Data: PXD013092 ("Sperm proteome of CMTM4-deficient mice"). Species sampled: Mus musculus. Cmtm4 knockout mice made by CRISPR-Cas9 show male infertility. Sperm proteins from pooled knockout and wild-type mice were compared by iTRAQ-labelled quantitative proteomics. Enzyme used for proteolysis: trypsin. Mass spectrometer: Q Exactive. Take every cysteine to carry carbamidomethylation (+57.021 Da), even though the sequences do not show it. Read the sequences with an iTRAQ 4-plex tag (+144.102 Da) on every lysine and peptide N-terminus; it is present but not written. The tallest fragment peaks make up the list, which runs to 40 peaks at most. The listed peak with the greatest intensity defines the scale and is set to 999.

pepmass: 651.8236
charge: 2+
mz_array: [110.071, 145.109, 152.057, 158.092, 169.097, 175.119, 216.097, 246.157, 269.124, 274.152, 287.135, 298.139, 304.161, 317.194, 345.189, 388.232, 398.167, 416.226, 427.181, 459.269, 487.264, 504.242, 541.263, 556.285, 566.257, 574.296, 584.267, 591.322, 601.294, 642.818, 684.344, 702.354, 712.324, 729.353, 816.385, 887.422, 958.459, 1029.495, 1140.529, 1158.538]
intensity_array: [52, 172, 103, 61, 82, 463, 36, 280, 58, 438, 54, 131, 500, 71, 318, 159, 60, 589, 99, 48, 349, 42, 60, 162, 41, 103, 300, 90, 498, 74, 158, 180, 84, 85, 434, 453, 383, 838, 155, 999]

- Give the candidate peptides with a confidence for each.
  EAAASQPAEER - high

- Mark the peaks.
  145.109 [whole tag], 158.092 [y(1)-NH3], 169.097 [int. PA], 175.119 [y(1)], 216.097 [int. SQ], 246.157 [a(1)], 274.152 [b(1)], 287.135 [y(2)-NH3], 298.139 [int. PAE], 304.161 [y(2)], 317.194 [a(2)], 345.189 [b(2)], 388.232 [a(3)], 416.226 [b(3)], 427.181 [int. PAEE], 459.269 [a(4)], 487.264 [b(4)], 504.242 [y(4)], 556.285 [b(5)-H2O], 574.296 [b(5)], 584.267 [y(5)-NH3], 601.294 [y(5)], 642.818 [prec-H2O 2+], 684.344 [b(6)-H2O], 702.354 [b(6)], 712.324 [y(6)-NH3], 729.353 [y(6)], 816.385 [y(7)], 887.422 [y(8)], 958.459 [y(9)], 1029.495 [y(10)]

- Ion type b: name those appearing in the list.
  b1, b2, b3, b4, b5 and b6.